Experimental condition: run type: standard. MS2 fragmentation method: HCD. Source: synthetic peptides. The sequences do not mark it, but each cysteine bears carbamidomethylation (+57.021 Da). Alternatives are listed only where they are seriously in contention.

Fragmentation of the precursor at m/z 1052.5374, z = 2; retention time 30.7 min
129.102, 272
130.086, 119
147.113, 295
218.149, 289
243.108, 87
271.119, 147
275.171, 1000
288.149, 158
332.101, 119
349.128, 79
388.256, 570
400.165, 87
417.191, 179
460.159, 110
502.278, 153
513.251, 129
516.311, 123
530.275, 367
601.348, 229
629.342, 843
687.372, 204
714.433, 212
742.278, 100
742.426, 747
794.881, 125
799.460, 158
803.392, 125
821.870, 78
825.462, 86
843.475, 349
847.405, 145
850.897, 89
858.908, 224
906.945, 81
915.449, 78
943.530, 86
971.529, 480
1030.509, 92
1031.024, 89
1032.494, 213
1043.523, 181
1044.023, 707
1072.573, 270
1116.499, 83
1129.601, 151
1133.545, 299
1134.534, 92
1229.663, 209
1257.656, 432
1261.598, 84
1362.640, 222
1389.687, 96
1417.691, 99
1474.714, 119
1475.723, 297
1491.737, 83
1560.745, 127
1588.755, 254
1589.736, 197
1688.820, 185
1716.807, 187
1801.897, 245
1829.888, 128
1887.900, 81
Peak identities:
147.113,y_1 +K
218.149,y_2 +A
275.171,y_3 +G
388.256,y_4 +I
516.311,y_5 +Q
687.372,y_7 +GN
847.405,y_8 +C
1032.494,y_10 +GQ
1133.545,y_11 +T
1261.598,y_12 +Q
1362.640,y_13 +T
1475.723,y_14 +L
288.149,b_2 +MR
417.191,b_3 +E
530.275,b_4 +I
629.342,b_5 +V
742.426,b_6 +L
843.475,b_7 +T
971.529,b_8 +Q
1072.573,b_9 +T
1129.601,b_10 +G
1257.656,b_11 +Q
1417.691,b_12 +C
1474.714,b_13 +G
1588.755,b_14 +N
794.881,b_14++
1716.807,b_15 +Q
858.908,b_15++
1829.888,b_16 +I
915.449,b_16++
129.102,y_1-H2O
130.086,y_1-NH3
1116.499,y_11-NH3
271.119,b_2-NH3
400.165,b_3-NH3
513.251,b_4-NH3
825.462,b_7-H2O
906.945,b_16-NH3++
502.278,a_4
601.348,a_5
714.433,a_6
1229.663,a_11
1389.687,a_12
1688.820,a_15
1801.897,a_16
1043.523,prec-H2O++
1044.023,prec-NH3++
243.108,int NQ
332.101,int CGN
460.159,int QCGN
Assignment: MREIVLTQTGQCGNQIGAK
Match probability: 0.99
Formula: C86H150N28O29S2
Calculated monoisotopic mass: 2103.0565 Da
Share of listed intensity explained: 89%
Precursor neutral mass: 2103.060 Da
Order not shown by the fragments: M1-R2